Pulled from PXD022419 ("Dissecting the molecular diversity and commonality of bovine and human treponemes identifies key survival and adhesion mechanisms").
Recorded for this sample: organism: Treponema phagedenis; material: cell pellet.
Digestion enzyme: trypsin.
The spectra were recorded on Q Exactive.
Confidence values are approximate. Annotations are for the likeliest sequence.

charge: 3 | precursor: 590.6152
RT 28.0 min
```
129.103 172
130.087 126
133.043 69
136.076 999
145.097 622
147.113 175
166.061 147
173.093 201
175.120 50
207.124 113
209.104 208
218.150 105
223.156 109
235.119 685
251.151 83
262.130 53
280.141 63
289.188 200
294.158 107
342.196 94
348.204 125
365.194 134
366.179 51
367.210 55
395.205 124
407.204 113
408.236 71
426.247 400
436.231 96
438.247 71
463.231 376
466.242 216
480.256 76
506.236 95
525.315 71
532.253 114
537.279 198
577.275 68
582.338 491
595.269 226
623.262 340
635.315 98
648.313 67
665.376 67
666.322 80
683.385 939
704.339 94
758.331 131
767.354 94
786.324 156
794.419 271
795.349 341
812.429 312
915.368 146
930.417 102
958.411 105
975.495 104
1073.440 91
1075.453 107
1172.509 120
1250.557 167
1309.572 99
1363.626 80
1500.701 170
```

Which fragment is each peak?
y1+ = 147.113, y2+ = 218.150, y3+ = 289.188, y3++ = 145.097, y4+ = 426.247, y5+ = 525.315, y6+ = 582.338, y7+ = 683.385, y7++ = 342.196, y8+ = 812.429, y9+ = 975.495, y11+ = 1250.557, y12+ = 1363.626, y13+ = 1500.701, b2+ = 173.093, b4+ = 407.204, b6+ = 635.315, b7+ = 795.349, b8+ = 958.411, b11++ = 623.262, y1-H2O+ = 129.103, y1-NH3+ = 130.087, y4-H2O+ = 408.236, y7-H2O+ = 665.376, y8-H2O+ = 794.419, a7+ = 767.354, a8+ = 930.417, internal PH-CO = 207.124, internal HA = 209.104, internal HI-CO = 223.156, internal PH = 235.119, internal HI = 251.151, internal HAA = 280.141, internal GVH = 294.158, internal PHI = 348.204, internal GVHA = 365.194, internal HID = 366.179, internal TGVH = 395.205, internal PHID = 463.231, internal PHIDC(+57.02)Y = 786.324, immonium C(cam) = 133.043, immonium Y = 136.076

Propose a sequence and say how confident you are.
TAPHIDC(+57.02)YETGVHAAK
Confidence in the match: very strong